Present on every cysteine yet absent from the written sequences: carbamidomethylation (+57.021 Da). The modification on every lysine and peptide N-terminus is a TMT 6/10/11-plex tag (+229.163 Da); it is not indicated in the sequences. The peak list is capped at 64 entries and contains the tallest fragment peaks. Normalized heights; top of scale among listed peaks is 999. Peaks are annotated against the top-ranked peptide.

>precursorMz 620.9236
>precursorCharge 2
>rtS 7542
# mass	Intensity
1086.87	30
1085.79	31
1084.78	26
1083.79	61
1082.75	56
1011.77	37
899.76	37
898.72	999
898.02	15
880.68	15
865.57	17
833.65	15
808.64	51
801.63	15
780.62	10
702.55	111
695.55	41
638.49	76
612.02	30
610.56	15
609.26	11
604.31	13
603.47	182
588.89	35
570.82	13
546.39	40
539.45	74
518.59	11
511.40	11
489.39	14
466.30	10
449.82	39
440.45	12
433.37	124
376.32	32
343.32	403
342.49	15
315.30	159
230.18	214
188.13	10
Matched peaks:
ion	m/z
y1 +K	376.32
y2 +G	433.37
y3 +I	546.39
y4 +G	603.47
y5 +V	702.55
y7 +PV	898.72
y7²⁺	449.82
b1 +L	343.32
b3 +PV	539.45
b4 +V	638.49
b5 +G	695.55
b6 +I	808.64
a1	315.30
a3	511.40
precursor-H2O²⁺	612.02
y4+i	604.31
y7+i	899.76
Proposed sequence: LPVVGIGK
ID confidence: high
Modified residues: only the fixed ones
Elemental formula: C53[13C]8H107N11[15N]2O13
Theoretical neutral mass: 1239.8320 Da
Error: +0.5 ppm
Matched intensity: 78%
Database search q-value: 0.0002
Source protein: tRNA:m(4)X modification enzyme TRM13 homolog (TRMT13, Q9NUP7)
Protein positions: 258-265
Taxon: Homo sapiens
Neutral mass: 1239.833 Da

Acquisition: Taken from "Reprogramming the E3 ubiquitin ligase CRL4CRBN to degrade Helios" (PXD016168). The biological source of the sample is Homo sapiens. Recorded for this sample: run type: fraction series; strain: Jurkat; material: cells; health: T-cell acute lymphoblastic leukemia cell line; time: 4 hours; tmt channels: vehicle (DMSO) x3, ALV1 1 µM, ALV2 1 µM; fraction: 16. Digestion enzyme: trypsin. The instrument was Orbitrap Fusion Lumos, and the fragmentation method was CID. Fragment m/z values are accurate only to about 0.5.